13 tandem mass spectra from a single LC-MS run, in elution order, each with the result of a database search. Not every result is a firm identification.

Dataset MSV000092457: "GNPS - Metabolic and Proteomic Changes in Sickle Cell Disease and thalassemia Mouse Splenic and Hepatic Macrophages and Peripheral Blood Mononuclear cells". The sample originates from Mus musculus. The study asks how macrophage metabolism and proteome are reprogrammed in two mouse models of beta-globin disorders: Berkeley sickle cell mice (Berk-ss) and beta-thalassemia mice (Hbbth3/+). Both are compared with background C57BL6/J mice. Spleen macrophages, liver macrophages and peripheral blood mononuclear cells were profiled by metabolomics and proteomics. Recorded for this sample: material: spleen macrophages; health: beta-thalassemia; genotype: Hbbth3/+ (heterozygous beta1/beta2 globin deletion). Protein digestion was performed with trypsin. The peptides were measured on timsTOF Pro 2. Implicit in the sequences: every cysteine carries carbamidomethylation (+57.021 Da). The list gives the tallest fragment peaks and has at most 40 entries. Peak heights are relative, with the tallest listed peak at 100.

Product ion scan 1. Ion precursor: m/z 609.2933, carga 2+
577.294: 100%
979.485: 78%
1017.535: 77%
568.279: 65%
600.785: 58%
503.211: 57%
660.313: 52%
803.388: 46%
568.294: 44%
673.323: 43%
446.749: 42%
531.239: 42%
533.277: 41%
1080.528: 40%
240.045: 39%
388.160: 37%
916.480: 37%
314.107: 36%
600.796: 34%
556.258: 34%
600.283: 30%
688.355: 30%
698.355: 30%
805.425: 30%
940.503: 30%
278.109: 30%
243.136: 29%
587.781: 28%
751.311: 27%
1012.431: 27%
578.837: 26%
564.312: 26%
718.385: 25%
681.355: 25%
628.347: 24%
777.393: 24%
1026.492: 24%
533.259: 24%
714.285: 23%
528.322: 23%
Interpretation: HTLVETM[Oxidation]NEK (prob. 0.90)
Peak identities: 577.294: parent-CH4SO^2; 600.283: parent-H2O^2; 600.785: parent-NH3^2; 681.355: b6; 979.485: y8; 1080.528: y9

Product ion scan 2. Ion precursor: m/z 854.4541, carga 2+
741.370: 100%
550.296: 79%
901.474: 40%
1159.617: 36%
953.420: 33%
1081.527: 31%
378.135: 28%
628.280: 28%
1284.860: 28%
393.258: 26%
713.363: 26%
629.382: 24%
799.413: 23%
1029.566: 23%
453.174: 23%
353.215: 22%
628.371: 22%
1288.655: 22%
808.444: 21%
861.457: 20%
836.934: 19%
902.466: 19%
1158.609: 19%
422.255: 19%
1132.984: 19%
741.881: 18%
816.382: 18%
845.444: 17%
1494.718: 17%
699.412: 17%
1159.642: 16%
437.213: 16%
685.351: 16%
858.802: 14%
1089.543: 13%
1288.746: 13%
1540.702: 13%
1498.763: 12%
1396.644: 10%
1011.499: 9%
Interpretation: LIGHEEKDSAPTGVVR (prob. 0.90)
Peak identities: 437.213: int(IGHE); 453.174: int(GHEE); 550.296: b5; 628.371: y6; 699.412: y7; 741.370: y14^2; 845.444: parent-H2O^2; 901.474: y9; 1029.566: y10; 1158.609: y11

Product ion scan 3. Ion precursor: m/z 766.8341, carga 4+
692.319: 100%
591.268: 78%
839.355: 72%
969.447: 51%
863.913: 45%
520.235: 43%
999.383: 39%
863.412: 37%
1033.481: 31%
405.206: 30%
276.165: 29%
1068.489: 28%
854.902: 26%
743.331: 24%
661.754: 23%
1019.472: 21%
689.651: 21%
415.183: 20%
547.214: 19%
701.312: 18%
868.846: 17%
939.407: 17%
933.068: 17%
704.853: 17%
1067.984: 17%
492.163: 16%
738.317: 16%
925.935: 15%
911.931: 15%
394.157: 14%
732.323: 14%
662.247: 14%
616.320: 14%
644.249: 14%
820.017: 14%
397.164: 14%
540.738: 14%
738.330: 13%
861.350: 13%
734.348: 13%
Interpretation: SQEM[Oxidation]VHLVNKEPSETPDQCM[Oxidation]TADETR (prob. 0.90)
Peak identities: 276.165: y2; 405.206: y3; 415.183: int(PSET); 520.235: y4; 591.268: y5; 661.754: y11-NH3^2; 692.319: y6; 704.853: b12^2; 839.355: y7; 854.902: b15-NH3^2; 863.412: b15^2; 863.913: b15^2 M+1; 868.846: y15-NH3^2; 911.931: b16^2; 969.447: b17^2; 999.383: y8; 1033.481: b18^2

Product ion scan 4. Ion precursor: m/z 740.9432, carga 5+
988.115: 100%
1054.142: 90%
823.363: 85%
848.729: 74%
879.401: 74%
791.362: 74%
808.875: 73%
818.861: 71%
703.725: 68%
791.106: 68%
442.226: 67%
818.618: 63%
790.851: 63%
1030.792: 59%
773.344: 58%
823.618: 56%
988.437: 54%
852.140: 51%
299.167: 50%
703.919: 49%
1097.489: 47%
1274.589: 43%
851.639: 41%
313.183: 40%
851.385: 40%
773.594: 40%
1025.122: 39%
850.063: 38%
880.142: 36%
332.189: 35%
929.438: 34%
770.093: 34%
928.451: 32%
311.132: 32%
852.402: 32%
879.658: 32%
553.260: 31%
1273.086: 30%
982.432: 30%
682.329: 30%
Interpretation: VAQLEAQCQEPCKDSVQIHDTTGKDCQEIANK (prob. 0.60)
Peak identities: 299.167: b3; 332.189: y3; 553.260: y9^2; 808.875: y14^2; 848.729: y22^3; 929.438: y16^2; 1054.142: y27^3

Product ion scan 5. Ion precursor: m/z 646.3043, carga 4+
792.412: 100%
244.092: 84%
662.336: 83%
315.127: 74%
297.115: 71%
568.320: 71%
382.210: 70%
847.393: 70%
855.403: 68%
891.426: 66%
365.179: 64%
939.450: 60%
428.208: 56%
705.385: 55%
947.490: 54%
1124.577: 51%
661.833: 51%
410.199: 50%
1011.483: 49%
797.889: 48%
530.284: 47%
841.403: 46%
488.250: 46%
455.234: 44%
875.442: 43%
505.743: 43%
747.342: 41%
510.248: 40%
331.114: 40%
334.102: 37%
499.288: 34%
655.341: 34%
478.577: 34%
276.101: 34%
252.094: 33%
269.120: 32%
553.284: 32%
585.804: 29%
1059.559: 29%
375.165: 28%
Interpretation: ENALVQM[Oxidation]ADGSQAQLAM[Oxidation]SHLNGHK (prob. 0.99)
Peak identities: 244.092: b2; 276.101: int(QM[Oxidation]); 297.115: b3-H2O; 315.127: b3; 410.199: b4-H2O; 428.208: b4; 455.234: y4; 488.250: int(LVQM[Oxidation]); 505.743: y9^2; 510.248: b5-NH3; 553.284: y10-H2O^2; 568.320: y5; 655.341: b6; 661.833: y12^2; 705.385: y6; 792.412: y7; 797.889: y15^2; 855.403: y16^2; 875.442: y8-CH4SO; 939.450: y8; 1059.559: y10-CH4SO

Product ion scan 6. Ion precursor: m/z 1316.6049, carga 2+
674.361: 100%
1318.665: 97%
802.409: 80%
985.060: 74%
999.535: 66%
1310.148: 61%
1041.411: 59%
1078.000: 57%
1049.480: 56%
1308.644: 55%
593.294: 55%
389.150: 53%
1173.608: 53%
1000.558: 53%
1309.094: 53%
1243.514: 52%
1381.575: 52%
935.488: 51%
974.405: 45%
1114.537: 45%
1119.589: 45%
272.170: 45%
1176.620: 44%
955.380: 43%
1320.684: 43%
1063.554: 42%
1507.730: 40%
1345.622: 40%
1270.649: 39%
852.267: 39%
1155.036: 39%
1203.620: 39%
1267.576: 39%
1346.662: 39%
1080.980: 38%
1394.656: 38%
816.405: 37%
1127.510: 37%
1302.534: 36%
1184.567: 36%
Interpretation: SM[Oxidation]TAGESLYSSQNSSSPEVIEDIGK (prob. 0.60)
Peak identities: 389.150: b4-H2O; 674.361: y6; 999.535: y9; 1173.608: y11

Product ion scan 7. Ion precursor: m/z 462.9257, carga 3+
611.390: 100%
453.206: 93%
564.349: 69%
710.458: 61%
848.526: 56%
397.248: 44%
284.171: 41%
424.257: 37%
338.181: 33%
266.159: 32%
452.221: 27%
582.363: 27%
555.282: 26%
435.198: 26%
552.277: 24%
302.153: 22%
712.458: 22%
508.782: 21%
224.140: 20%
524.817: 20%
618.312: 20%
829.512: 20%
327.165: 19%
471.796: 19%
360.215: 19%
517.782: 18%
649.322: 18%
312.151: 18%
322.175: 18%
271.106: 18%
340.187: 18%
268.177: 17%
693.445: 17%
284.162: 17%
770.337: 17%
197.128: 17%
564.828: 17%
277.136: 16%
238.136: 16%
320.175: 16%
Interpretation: [Gln->pyro-Glu]-QLDSIHVTILHK (prob. 0.90)
Peak identities: 197.128: a2; 266.159: y2-H2O; 284.171: y2; 312.151: a3; 338.181: int(SIH); 397.248: y3; 424.257: y7^2; 453.206: int(DSIH); 471.796: y8-H2O^2; 611.390: y5; 710.458: y6; 829.512: y7-H2O

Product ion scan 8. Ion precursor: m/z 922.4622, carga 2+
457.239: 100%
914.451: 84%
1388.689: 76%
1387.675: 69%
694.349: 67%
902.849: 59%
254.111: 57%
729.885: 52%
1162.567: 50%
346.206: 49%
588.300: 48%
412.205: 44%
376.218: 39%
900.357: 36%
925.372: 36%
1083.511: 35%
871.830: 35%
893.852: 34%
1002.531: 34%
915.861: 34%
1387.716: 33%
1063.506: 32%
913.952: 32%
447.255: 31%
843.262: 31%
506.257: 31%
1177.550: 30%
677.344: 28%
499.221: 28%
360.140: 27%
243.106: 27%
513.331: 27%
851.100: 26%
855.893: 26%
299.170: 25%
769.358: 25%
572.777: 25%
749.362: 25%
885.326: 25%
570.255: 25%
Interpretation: GTLGQPLNWEAATEAASK (prob. 0.90)
Peak identities: 299.170: int(LGQ); 376.218: y4; 457.239: b5; 588.300: y6-H2O; 677.344: y7; 694.349: y13^2; 749.362: y14-H2O^2; 913.952: parent-NH3^2; 1063.506: y10; 1177.550: y11; 1387.675: y13; 1388.689: y13 M+1

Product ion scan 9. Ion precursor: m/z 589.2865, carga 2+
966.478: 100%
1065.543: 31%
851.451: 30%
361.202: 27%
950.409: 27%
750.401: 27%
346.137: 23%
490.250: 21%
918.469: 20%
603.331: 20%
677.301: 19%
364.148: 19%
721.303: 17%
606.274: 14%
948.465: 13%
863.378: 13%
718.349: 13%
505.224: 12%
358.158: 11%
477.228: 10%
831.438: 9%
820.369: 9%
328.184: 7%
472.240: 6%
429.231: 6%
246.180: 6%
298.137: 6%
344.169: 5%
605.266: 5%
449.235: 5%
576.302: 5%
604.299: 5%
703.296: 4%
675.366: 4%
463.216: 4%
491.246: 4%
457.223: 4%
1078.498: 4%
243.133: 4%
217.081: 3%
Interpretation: VCSLLEDWR (prob. 0.90)
Peak identities: 344.169: y2-NH3; 361.202: y2; 605.266: y4; 718.349: y5; 831.438: y6; 918.469: y7; 1078.498: y8
Looks chimeric with: LVDTFLEDVK, charge 2, m/z 589.82; its peaks: 246.180: y2; 328.184: b3; 490.250: y4; 576.302: b5; 603.331: y5; 750.401: y6; 851.451: y7; 966.478: y8; 1065.543: y9

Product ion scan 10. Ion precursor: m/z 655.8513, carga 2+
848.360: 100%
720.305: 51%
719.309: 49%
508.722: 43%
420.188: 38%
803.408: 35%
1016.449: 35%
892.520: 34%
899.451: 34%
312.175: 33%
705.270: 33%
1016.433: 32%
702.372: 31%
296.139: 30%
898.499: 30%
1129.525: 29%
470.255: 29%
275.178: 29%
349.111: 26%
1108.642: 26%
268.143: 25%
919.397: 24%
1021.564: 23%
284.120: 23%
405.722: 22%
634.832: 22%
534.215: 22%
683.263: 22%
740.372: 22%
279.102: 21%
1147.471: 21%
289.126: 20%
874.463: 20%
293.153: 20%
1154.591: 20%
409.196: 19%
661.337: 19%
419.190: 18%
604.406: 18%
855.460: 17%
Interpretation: [Gln->pyro-Glu]-QLVALLRDEDR (prob. 0.90)
Peak identities: 419.190: y3; 534.215: y4; 803.408: y6; 892.520: b8; 899.451: y7-NH3; 1021.564: b9

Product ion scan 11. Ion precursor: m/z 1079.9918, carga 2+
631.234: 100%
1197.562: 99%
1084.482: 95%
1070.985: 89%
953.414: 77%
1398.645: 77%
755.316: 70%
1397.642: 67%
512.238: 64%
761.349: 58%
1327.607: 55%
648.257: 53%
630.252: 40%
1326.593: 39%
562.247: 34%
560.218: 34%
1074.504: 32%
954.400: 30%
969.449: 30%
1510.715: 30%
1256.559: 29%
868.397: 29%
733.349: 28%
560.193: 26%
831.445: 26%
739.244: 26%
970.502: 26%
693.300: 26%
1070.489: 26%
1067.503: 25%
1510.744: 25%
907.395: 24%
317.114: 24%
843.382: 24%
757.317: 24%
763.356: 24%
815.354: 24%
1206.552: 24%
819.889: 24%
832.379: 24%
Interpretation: QAFDDAIAELDTLNEDSYK selected as M+1 (prob. 0.90)
Peak identities: 512.238: y4; 560.193: b5-NH3; 630.252: b6-H2O; 631.234: b6-NH3; 648.257: b6; 733.349: a7; 755.316: y6; 761.349: b7; 815.354: b8-NH3; 832.379: b8; 868.397: y7; 969.449: y8; 1070.489: parent-H2O^2; 1070.985: parent-NH3^2; 1074.504: b10; 1084.482: y9; 1197.562: y10; 1326.593: y11; 1327.607: y11 M+1; 1397.642: y12; 1398.645: y12 M+1; 1510.715: y13

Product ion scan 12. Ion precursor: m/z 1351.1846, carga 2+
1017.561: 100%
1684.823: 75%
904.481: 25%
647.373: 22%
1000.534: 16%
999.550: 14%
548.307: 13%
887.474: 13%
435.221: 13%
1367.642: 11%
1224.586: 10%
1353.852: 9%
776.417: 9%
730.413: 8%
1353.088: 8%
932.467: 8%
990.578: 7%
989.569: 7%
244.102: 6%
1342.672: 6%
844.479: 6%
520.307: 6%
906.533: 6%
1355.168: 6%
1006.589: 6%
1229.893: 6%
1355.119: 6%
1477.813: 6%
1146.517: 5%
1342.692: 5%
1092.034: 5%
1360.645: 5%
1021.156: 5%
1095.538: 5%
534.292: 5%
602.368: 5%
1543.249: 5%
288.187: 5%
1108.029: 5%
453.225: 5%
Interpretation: GTLYIVEQIPTYVEYSDQTNVLR (prob. 0.99)
Peak identities: 435.221: b4; 548.307: b5; 602.368: y5; 647.373: b6; 730.413: y6; 776.417: b7; 904.481: b8; 932.467: y8; 989.569: a9; 990.578: a9 M+1; 999.550: b9-H2O; 1000.534: b9-NH3; 1017.561: b9; 1095.538: y9; 1224.586: y10; 1342.672: parent-NH3^2; 1477.813: b13; 1684.823: y14

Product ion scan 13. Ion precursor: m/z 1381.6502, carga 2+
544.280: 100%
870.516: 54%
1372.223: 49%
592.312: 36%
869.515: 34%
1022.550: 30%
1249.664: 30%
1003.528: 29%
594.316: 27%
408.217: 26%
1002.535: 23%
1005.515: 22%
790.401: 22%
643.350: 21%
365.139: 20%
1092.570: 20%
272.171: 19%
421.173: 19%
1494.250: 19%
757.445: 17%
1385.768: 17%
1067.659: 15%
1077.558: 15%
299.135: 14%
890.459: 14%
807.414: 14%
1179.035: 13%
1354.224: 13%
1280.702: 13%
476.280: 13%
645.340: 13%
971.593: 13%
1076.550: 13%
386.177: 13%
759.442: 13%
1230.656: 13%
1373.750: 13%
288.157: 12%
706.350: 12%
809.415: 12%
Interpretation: TDVCVFAAQEDLETMQAFAQVFNK (prob. 0.60)
Peak identities: 288.157: a3; 408.217: y3